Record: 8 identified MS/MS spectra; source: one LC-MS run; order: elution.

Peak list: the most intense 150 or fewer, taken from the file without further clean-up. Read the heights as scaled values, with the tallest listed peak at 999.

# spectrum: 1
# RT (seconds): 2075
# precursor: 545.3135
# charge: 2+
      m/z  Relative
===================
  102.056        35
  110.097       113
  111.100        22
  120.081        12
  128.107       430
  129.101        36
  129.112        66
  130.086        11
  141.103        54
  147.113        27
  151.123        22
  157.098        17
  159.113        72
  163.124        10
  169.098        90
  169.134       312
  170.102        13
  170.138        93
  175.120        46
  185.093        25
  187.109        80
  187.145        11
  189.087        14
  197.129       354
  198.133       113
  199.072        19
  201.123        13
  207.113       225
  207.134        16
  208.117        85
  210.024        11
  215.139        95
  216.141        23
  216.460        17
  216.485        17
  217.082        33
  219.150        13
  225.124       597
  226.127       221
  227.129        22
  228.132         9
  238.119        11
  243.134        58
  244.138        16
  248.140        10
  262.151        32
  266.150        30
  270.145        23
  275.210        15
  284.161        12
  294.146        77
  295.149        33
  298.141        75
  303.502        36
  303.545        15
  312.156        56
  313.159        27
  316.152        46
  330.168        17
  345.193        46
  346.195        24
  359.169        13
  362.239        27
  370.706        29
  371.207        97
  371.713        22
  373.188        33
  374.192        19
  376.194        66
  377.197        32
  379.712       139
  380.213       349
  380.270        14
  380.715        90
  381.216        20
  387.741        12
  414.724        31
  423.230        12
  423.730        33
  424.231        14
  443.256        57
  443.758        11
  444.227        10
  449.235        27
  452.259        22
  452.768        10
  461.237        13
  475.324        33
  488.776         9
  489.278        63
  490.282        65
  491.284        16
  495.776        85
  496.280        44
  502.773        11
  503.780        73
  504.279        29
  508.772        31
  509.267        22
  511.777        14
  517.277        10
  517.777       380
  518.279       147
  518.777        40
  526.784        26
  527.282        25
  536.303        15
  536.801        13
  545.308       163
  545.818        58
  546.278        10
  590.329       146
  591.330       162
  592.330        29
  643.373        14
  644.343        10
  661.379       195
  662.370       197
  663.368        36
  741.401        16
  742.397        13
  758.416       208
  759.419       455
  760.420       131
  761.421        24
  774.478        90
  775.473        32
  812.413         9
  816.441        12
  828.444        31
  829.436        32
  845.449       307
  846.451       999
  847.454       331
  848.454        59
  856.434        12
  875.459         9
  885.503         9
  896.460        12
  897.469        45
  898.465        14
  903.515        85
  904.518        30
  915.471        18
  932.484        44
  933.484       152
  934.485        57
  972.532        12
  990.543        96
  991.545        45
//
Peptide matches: {"VSELADLSKK": "fairly high, 90%"}
Elemental formula: C47H84N12O17
Monoisotopic mass: 1088.6077 Da
Precursor mass error: +4.3 ppm
Fragment assignments: 147.113 = y1 +K | 275.210 = y2 +K | 362.239 = y3 +S | 475.324 = y4 +L | 661.379 = y6 +AD | 774.478 = y7 +L | 387.741 = y7²⁺ | 903.515 = y8 +E | 452.259 = y8²⁺ | 990.543 = y9 +S | 495.776 = y9²⁺ | 187.109 = b2 +VS | 316.152 = b3 +E | 129.101 = y1-H2O | 130.086 = y1-NH3 | 643.373 = y6-H2O | 885.503 = y8-H2O | 443.256 = y8-H2O²⁺ | 972.532 = y9-H2O | 169.098 = b2-H2O | 298.141 = b3-H2O | 159.113 = a2 | 536.303 = precursor-H2O²⁺ | 545.308 = precursor²⁺ | 102.056 = Imm-E | 170.102 = b2-H2O M+1 | 443.758 = y8-H2O²⁺ M+1 | 496.280 = y9²⁺ M+1 | 536.801 = precursor-H2O²⁺ M+1 | 904.518 = y8 M+1 | 991.545 = y9 M+1

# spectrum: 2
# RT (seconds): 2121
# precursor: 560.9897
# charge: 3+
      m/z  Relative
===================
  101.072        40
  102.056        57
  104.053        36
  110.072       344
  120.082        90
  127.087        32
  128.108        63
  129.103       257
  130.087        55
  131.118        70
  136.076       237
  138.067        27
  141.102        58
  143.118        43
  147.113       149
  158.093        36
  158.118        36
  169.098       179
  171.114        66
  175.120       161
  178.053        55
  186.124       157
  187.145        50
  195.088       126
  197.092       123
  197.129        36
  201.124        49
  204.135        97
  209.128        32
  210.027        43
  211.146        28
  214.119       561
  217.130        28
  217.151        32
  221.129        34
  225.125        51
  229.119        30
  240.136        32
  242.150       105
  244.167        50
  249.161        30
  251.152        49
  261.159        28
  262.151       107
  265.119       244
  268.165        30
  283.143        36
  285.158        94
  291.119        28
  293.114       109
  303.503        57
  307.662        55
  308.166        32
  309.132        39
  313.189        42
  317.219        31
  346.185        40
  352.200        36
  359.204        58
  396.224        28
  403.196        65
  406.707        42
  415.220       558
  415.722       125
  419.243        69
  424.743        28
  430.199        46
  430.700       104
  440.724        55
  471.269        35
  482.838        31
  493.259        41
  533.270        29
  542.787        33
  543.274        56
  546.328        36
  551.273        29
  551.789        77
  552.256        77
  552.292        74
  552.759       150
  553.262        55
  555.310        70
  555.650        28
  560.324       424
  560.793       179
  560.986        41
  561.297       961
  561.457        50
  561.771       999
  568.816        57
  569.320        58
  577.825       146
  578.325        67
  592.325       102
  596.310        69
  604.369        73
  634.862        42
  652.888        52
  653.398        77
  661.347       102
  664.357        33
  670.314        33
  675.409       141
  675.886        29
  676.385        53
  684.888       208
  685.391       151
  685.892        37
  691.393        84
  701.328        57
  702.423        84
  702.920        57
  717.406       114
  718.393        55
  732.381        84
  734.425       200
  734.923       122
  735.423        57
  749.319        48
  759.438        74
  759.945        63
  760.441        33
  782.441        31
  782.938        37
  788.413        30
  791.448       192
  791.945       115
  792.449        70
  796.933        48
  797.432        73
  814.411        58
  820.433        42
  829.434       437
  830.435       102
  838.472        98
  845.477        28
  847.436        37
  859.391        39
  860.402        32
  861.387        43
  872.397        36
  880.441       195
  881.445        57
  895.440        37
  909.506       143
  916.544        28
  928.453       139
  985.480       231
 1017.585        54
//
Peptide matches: {"VNVTIHTAKPGM[+15.9949]VIGK": "high, 98%"}
Elemental formula: C74H129N21O21S
Monoisotopic mass: 1679.9393 Da
Precursor mass error: +4.8 ppm
Fragment assignments: 147.113 = y1 +K | 204.135 = y2 +G | 317.219 = y3 +I | 717.406 = y7 | 359.204 = y7²⁺ | 916.544 = y9 +AK | 1017.585 = y10 +T | 577.825 = y11²⁺ +H | 684.888 = y13²⁺ +TI | 734.425 = y14²⁺ +V | 791.448 = y15²⁺ +N | 214.119 = b2 +VN | 313.189 = b3 +V | 129.103 = y1-H2O | 130.087 = y1-NH3 | 653.398 = y7-CH4SO | 568.816 = y11-H2O²⁺ | 652.888 = y13-CH4SO²⁺ | 675.886 = y13-H2O²⁺ | 676.385 = y13-NH3²⁺ | 702.423 = y14-CH4SO²⁺ | 782.441 = y15-H2O²⁺ | 782.938 = y15-NH3²⁺ | 197.092 = b2-NH3 | 396.224 = b4-H2O | 186.124 = a2 | 555.310 = precursor-NH3³⁺ | 352.200 = int TIH | 104.053 = Imm-M | 110.072 = Imm-H | 569.320 = y11-H2O²⁺ M+1 | 578.325 = y11²⁺ M+1 | 685.391 = y13²⁺ M+1 | 685.892 = y13²⁺ M+2 | 702.920 = y14-CH4SO²⁺ M+1 | 734.923 = y14²⁺ M+1 | 735.423 = y14²⁺ M+2 | 791.945 = y15²⁺ M+1 | 792.449 = y15²⁺ M+2

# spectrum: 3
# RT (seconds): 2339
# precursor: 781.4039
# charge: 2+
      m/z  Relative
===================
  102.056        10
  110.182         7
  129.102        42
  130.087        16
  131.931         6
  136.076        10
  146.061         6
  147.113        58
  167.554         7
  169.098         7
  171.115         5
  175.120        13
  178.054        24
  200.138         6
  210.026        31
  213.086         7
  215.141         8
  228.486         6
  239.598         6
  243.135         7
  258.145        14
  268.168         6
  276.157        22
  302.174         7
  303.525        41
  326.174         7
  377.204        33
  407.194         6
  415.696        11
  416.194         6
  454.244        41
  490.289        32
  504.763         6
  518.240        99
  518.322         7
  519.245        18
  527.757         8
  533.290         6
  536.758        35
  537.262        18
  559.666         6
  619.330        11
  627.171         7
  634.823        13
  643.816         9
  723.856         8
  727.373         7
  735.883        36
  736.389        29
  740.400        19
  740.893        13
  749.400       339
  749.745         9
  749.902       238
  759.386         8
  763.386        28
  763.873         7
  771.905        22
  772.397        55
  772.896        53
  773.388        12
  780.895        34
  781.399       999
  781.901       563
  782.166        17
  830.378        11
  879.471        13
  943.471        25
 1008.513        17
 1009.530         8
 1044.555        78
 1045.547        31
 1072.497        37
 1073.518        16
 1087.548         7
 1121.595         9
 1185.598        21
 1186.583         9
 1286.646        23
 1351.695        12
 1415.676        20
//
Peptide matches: {"M[+15.9949]RVDPNTLELTEK": "high, 99%"}
Elemental formula: C65H112N18O24S
Monoisotopic mass: 1560.7818 Da
Precursor mass error: +7.4 ppm
Fragment assignments: 147.113 = y1 +K | 276.157 = y2 +E | 377.204 = y3 +T | 490.289 = y4 +L | 619.330 = y5 +E | 1044.555 = y9 | 518.240 = b4 | 830.378 = b7 +PNT | 415.696 = b7²⁺ | 943.471 = b8 +L | 1072.497 = b9 +E | 536.758 = b9²⁺ | 1185.598 = b10 +L | 1286.646 = b11 +T | 643.816 = b11²⁺ | 1415.676 = b12 +E | 129.102 = y1-H2O | 130.087 = y1-NH3 | 258.145 = y2-H2O | 454.244 = b4-CH4SO | 879.471 = b8-CH4SO | 1008.513 = b9-CH4SO | 527.757 = b9-H2O²⁺ | 1121.595 = b10-CH4SO | 634.823 = b11-H2O²⁺ | 1351.695 = b12-CH4SO | 749.400 = precursor-CH4SO²⁺ | 772.397 = precursor-H2O²⁺ | 781.399 = precursor²⁺ | 213.086 = int DP | 215.141 = int TL | 243.135 = int LE | 102.056 = Imm-E | 416.194 = b7²⁺ M+1 | 519.245 = b4 M+1 | 537.262 = b9²⁺ M+1 | 749.902 = precursor-CH4SO²⁺ M+1 | 772.896 = precursor-H2O²⁺ M+1 | 781.901 = precursor²⁺ M+1

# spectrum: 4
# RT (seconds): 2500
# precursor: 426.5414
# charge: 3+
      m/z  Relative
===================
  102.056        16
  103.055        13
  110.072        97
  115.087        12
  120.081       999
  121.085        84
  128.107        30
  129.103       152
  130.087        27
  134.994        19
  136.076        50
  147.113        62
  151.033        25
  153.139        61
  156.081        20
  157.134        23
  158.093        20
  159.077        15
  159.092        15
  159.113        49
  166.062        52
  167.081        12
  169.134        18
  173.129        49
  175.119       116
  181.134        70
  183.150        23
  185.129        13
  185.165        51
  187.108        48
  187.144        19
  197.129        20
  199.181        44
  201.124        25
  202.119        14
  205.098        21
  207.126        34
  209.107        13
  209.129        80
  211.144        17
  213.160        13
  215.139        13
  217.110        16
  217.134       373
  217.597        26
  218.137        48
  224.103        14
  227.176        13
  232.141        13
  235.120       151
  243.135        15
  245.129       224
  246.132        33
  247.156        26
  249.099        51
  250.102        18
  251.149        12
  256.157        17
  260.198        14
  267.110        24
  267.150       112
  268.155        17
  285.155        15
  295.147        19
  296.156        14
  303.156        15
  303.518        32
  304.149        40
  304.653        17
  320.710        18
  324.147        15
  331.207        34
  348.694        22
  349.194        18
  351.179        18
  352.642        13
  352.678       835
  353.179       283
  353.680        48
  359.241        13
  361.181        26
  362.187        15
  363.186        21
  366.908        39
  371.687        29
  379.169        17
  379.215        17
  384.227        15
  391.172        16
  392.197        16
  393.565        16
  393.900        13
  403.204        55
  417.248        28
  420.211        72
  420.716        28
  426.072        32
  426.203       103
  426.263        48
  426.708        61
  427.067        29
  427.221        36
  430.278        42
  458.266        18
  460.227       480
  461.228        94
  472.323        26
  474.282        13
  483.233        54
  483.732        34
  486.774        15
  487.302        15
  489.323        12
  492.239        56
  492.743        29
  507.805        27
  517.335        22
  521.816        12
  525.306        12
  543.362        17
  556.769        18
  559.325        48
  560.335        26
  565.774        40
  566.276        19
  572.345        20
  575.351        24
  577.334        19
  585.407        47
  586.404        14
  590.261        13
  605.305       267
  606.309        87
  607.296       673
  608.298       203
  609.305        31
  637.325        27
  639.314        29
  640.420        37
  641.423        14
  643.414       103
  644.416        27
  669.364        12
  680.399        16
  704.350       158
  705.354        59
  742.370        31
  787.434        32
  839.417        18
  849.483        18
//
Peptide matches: {"FFGSPHPEGFR": "high, 99%"}
Elemental formula: C61H80N16O15
Monoisotopic mass: 1276.5989 Da
Precursor mass error: +2.7 ppm
Fragment assignments: 175.119 = y1 +R | 379.215 = y3 +GF | 605.305 = y5 +PE | 303.156 = y5²⁺ | 742.370 = y6 +H | 371.687 = y6²⁺ | 839.417 = y7 +P | 420.211 = y7²⁺ | 492.239 = y9²⁺ +GS | 565.774 = y10²⁺ +F | 295.147 = b2 +FF | 158.093 = y1-NH3 | 483.233 = y9-H2O²⁺ | 556.769 = y10-H2O²⁺ | 267.150 = a2 | 102.056 = Imm-E | 110.072 = Imm-H | 120.081 = Imm-F | 121.085 = Imm-F M+1 | 268.155 = a2 M+1 | 420.716 = y7²⁺ M+1 | 483.732 = y9-H2O²⁺ M+1 | 492.743 = y9²⁺ M+1 | 566.276 = y10²⁺ M+1 | 606.309 = y5 M+1

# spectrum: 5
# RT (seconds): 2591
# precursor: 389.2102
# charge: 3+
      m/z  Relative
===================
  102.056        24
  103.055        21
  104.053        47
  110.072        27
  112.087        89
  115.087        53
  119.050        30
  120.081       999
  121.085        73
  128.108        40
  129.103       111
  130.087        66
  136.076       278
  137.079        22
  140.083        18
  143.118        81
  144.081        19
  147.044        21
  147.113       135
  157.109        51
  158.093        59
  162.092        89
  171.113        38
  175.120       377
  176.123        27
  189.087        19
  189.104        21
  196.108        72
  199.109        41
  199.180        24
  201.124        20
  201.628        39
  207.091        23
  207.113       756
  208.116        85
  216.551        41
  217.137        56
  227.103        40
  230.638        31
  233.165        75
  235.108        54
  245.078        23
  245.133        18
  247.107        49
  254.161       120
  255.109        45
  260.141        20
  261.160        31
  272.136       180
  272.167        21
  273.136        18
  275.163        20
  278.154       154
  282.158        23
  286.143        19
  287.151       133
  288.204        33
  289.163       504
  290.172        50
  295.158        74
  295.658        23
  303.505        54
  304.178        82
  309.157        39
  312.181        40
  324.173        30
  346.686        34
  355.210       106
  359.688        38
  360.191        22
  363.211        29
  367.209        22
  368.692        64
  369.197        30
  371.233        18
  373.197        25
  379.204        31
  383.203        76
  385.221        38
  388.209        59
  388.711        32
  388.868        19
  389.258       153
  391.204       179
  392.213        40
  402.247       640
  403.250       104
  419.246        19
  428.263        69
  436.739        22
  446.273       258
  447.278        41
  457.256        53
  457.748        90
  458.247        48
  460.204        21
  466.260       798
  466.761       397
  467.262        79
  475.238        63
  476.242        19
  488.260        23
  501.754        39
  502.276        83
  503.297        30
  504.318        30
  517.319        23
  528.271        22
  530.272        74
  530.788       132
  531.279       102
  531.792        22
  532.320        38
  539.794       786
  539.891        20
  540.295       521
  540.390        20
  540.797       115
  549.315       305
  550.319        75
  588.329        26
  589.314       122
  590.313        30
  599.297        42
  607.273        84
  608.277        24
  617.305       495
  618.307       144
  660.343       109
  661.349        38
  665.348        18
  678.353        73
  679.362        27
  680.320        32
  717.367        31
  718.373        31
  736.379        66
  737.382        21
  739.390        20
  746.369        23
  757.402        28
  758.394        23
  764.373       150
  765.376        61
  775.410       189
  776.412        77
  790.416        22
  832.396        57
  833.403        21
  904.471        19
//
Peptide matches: {"SFRPEFLNR": "high, 99%"}
Elemental formula: C53H80N16O14
Monoisotopic mass: 1164.6040 Da
Precursor mass error: +4.1 ppm
Fragment assignments: 175.120 = y1 +R | 289.163 = y2 +N | 402.247 = y3 +L | 201.628 = y3²⁺ | 549.315 = y4 +F | 275.163 = y4²⁺ | 678.353 = y5 +E | 775.410 = y6 +P | 466.260 = y7²⁺ +R | 539.794 = y8²⁺ +F | 235.108 = b2 +SF | 196.108 = b3²⁺ +R | 488.260 = b4 +P | 617.305 = b5 +E | 309.157 = b5²⁺ | 764.373 = b6 +F | 157.109 = y1-H2O | 158.093 = y1-NH3 | 272.136 = y2-NH3 | 385.221 = y3-NH3 | 660.343 = y5-H2O | 757.402 = y6-H2O | 379.204 = y6-H2O²⁺ | 457.256 = y7-H2O²⁺ | 457.748 = y7-NH3²⁺ | 530.788 = y8-H2O²⁺ | 531.279 = y8-NH3²⁺ | 373.197 = b3-H2O | 599.297 = b5-H2O | 746.369 = b6-H2O | 207.113 = a2 | 363.211 = a3 | 589.314 = a5 | 736.379 = a6 | 383.203 = precursor-H2O³⁺ | 199.109 = int PE-CO | 227.103 = int PE | 233.165 = int FL-CO | 254.161 = int RP | 261.160 = int FL | 304.178 = int FR | 530.272 = int FRPE | 102.056 = Imm-E | 112.087 = Imm-R-NH3 | 120.081 = Imm-F | 121.085 = Imm-F M+1 | 176.123 = y1 M+1 | 208.116 = a2 M+1 | 273.136 = y2-NH3 M+1 | 403.250 = y3 M+1 | 458.247 = y7-NH3²⁺ M+1 | 466.761 = y7²⁺ M+1 | 467.262 = y7²⁺ M+2 | 540.295 = y8²⁺ M+1 | 540.797 = y8²⁺ M+2 | 550.319 = y4 M+1 | 590.313 = a5 M+1 | 618.307 = b5 M+1 | 661.349 = y5-H2O M+1 | 679.362 = y5 M+1 | 737.382 = a6 M+1 | 765.376 = b6 M+1 | 776.412 = y6 M+1

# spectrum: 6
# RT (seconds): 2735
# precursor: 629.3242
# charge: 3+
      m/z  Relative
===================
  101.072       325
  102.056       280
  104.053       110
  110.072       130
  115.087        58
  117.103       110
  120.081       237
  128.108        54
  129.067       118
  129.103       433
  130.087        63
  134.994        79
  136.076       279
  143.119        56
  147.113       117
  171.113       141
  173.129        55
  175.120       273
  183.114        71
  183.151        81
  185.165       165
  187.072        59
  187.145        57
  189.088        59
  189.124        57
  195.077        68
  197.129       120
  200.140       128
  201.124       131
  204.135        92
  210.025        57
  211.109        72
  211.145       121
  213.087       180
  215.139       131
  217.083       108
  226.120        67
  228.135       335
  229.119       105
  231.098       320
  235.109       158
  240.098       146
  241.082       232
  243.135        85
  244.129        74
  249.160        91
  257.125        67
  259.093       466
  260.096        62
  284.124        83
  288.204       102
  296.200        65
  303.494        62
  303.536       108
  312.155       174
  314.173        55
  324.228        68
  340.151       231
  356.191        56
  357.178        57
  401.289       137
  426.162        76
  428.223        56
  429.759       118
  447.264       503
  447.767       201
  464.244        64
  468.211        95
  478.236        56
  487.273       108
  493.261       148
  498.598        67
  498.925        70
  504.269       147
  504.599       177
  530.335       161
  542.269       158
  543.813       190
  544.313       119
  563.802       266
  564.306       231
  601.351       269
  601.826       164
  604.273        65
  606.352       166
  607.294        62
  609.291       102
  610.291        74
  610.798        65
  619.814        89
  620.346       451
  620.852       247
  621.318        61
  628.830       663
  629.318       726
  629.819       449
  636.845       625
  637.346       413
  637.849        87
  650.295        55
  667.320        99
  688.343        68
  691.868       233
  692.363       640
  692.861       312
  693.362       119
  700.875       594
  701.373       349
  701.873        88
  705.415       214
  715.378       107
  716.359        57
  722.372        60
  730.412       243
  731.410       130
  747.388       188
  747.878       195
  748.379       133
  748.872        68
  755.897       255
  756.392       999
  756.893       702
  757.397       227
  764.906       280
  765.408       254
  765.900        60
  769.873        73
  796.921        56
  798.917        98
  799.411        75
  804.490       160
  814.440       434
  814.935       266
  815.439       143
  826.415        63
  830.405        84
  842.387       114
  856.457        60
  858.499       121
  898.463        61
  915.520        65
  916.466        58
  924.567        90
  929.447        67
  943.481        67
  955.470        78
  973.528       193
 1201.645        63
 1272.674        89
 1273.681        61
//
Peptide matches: {"EEVQQADLDKEAEILR": "high, 99%"}
Elemental formula: C79H132N22O31
Monoisotopic mass: 1884.9429 Da
Precursor mass error: +4.2 ppm
Fragment assignments: 175.120 = y1 +R | 288.204 = y2 +L | 401.289 = y3 +I | 530.335 = y4 +E | 730.412 = y6 +EA | 858.499 = y7 +K | 429.759 = y7²⁺ | 973.528 = y8 +D | 487.273 = y8²⁺ | 543.813 = y9²⁺ +L | 1201.645 = y10 +D | 1272.674 = y11 +A | 636.845 = y11²⁺ | 700.875 = y12²⁺ +Q | 764.906 = y13²⁺ +Q | 814.440 = y14²⁺ +V | 259.093 = b2 +EE | 691.868 = y12-H2O²⁺ | 692.363 = y12-NH3²⁺ | 755.897 = y13-H2O²⁺ | 756.392 = y13-NH3²⁺ | 241.082 = b2-H2O | 340.151 = b3-H2O | 468.211 = b4-H2O | 102.056 = a1 | 231.098 = a2 | 943.481 = precursor²⁺ | 187.072 = int AD | 200.140 = int VQ-CO | 201.124 = int EV-CO | 211.109 = int EV-H2O | 215.139 = int EI-CO | 228.135 = int VQ | 229.119 = int EV | 243.135 = int EI | 244.129 = int DK | 257.125 = int QQ | 314.173 = int AEI | 356.191 = int VQQ | 357.178 = int EVQ | 101.072 = Imm-Q | 260.096 = b2 M+1 | 544.313 = y9²⁺ M+1 | 637.346 = y11²⁺ M+1 | 637.849 = y11²⁺ M+2 | 692.861 = y12-NH3²⁺ M+1 | 693.362 = y12-NH3²⁺ M+2 | 701.373 = y12²⁺ M+1 | 701.873 = y12²⁺ M+2 | 731.410 = y6 M+1 | 756.893 = y13-NH3²⁺ M+1 | 757.397 = y13-NH3²⁺ M+2 | 765.408 = y13²⁺ M+1 | 814.935 = y14²⁺ M+1 | 815.439 = y14²⁺ M+2 | 1273.681 = y11 M+1

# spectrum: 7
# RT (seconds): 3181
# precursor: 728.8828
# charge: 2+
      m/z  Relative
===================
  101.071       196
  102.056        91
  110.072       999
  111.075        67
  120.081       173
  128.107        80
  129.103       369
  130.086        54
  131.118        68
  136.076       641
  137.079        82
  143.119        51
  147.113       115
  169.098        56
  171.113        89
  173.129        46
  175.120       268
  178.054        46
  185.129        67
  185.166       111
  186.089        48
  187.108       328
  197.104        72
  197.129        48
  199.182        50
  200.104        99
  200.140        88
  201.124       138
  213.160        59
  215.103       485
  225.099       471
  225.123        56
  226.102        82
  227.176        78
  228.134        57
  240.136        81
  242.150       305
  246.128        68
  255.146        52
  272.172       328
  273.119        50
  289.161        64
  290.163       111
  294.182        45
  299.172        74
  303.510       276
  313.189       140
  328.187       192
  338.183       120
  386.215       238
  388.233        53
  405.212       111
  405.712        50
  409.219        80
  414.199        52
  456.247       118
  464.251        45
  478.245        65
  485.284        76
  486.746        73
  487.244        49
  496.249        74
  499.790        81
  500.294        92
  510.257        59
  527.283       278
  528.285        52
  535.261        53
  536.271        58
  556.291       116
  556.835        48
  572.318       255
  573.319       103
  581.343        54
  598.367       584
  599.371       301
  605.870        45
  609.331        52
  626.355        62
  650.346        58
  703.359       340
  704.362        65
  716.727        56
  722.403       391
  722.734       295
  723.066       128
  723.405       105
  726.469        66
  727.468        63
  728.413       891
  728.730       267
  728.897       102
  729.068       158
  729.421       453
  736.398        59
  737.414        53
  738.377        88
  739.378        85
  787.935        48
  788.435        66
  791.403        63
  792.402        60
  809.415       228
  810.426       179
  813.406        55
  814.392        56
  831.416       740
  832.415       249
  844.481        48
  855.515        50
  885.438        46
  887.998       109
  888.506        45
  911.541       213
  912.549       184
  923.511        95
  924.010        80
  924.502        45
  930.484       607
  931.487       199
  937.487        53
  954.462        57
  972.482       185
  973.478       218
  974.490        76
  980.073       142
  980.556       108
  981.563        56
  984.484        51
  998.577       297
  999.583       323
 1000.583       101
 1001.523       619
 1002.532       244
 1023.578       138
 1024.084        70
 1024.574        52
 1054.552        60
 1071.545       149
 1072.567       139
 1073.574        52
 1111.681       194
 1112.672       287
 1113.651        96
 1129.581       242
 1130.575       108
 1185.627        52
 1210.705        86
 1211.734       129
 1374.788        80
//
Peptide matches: {"DVLQAVQMSVNPR": "high, 99%"}
Elemental formula: C61H105N19O20S
Monoisotopic mass: 1455.7504 Da
Precursor mass error: +0.4 ppm
Fragment assignments: 175.120 = y1 +R | 272.172 = y2 +P | 386.215 = y3 +N | 485.284 = y4 +V | 572.318 = y5 +S | 703.359 = y6 +M | 831.416 = y7 +Q | 930.484 = y8 +V | 1001.523 = y9 +A | 1129.581 = y10 +Q | 215.103 = b2 +DV | 328.187 = b3 +L | 456.247 = b4 +Q | 527.283 = b5 +A | 626.355 = b6 +V | 972.482 = b9 +QMS | 1071.545 = b10 +V | 255.146 = y2-NH3 | 813.406 = y7-H2O | 814.392 = y7-NH3 | 556.291 = y10-H2O²⁺ | 510.257 = b5-NH3 | 609.331 = b6-NH3 | 736.398 = b7-H2O | 187.108 = a2 | 299.172 = int QAV | 313.189 = int LQA | 101.071 = Imm-Q | 528.285 = b5 M+1 | 573.319 = y5 M+1 | 704.362 = y6 M+1 | 832.415 = y7 M+1 | 931.487 = y8 M+1 | 973.478 = b9 M+1 | 974.490 = b9 M+2 | 1002.532 = y9 M+1 | 1130.575 = y10 M+1

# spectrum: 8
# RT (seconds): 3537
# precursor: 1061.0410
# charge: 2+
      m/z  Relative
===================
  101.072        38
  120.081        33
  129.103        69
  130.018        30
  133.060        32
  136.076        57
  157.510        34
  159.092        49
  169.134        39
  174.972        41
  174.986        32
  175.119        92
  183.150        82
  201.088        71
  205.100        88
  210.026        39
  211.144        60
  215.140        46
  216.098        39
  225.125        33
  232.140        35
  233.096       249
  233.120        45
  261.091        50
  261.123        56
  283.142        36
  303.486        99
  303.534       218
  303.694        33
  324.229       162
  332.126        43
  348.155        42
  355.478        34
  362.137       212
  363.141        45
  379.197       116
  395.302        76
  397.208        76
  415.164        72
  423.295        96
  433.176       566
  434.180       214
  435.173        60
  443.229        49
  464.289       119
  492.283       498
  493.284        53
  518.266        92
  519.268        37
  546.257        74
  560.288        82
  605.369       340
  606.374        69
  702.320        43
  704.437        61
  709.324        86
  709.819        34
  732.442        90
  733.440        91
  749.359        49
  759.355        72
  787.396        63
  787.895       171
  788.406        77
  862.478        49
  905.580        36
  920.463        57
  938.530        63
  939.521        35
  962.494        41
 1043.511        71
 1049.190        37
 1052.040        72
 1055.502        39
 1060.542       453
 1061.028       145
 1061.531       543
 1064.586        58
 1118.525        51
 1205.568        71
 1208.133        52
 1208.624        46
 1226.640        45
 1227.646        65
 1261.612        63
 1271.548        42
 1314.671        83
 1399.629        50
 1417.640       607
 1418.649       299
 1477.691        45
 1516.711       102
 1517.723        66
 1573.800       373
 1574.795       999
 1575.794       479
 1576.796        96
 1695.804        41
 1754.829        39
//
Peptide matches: {"[-17.0265]-QAVPLLVPDSPYVGTGMEHK": "fairly high, 90%"}
Elemental formula: C96H149N23O29S
Monoisotopic mass: 2120.0612 Da
Precursor mass error: +2.9 ppm
Fragment assignments: 702.320 = y6 | 759.355 = y7 +G | 1118.525 = y10 +PYV | 1205.568 = y11 +S | 1417.640 = y13 +PD | 709.324 = y13²⁺ | 1516.711 = y14 +V | 920.463 = y17²⁺ +PLL | 379.197 = b4 | 492.283 = b5 +L | 605.369 = b6 +L | 704.437 = b7 +V | 129.103 = y1-H2O | 1399.629 = y13-H2O | 464.289 = a5 | 1052.040 = precursor-H2O²⁺ | 216.098 = int GTG | 324.229 = int PLL | 348.155 = int SPY | 423.295 = int VPLL | 101.072 = Imm-Q | 136.076 = Imm-Y | 493.284 = b5 M+1 | 606.374 = b6 M+1 | 1418.649 = y13 M+1 | 1517.723 = y14 M+1

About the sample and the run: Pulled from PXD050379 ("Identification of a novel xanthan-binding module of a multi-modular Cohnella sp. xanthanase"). The sample originates from Cohnella sp. Sample details: strain: 56 VKM B-36720; genome: JAZDQE000000000; material: culture supernatant (secretome); extract: in-gel tryptic digest. The protein sample was treated with trypsin for digestion. Instrument: Q Exactive HF, HCD.